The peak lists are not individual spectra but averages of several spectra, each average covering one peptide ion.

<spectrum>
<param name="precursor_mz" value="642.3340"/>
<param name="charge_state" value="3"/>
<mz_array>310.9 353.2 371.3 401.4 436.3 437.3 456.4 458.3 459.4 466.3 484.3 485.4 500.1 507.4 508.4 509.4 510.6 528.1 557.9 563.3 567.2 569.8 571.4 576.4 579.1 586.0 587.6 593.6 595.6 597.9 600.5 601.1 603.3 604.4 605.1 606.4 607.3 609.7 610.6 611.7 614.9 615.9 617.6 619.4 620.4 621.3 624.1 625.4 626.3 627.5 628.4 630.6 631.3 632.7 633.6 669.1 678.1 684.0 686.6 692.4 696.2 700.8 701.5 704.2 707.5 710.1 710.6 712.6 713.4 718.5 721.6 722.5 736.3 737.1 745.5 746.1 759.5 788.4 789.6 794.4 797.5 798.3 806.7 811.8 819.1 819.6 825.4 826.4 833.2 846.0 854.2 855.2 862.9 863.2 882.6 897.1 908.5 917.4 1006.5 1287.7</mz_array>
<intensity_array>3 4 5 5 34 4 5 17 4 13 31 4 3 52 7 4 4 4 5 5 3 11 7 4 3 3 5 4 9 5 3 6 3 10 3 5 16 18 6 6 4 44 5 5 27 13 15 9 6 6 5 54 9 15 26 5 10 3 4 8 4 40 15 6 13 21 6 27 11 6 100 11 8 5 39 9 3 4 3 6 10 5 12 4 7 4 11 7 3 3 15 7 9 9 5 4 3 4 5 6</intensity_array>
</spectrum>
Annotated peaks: 436.3 y3 +FNR | 507.4 y4 +A | 620.4 y5 +I | 707.5 y6 +S | 794.4 y7 +S | 908.5 y8 +N | 604.4 y11++ +GNQ | 678.1 y12++ +F | 721.6 y13++ +S | 806.7 y15++ +GI | 862.9 y16++ +I | 371.3 b4 | 484.3 b5 +I | 571.4 b6 +S | 718.5 b7 +F | 609.7 b12++ | 710.1 b14++ +SI | 745.5 b15++ +A | 712.6 y13-H2O++ | 797.5 y15-H2O++ | 854.2 y16-H2O++ | 466.3 b5-H2O | 700.8 b14-H2O++ | 437.3 y3 isotope | 485.4 b5 isotope | 508.4 y4 isotope | 621.3 y5 isotope
ID: TVIGISFGNQNSSIAFNR (confidence 99%)
Formula: C84H133N25O27; Calculated mass: 1923.9803 Da; Intensity explained: 49%

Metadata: The sample was prepared from Schizosaccharomyces pombe. Peptide fragmentation: CID. Low-resolution MS/MS; allow 0.5 m/z on fragment masses.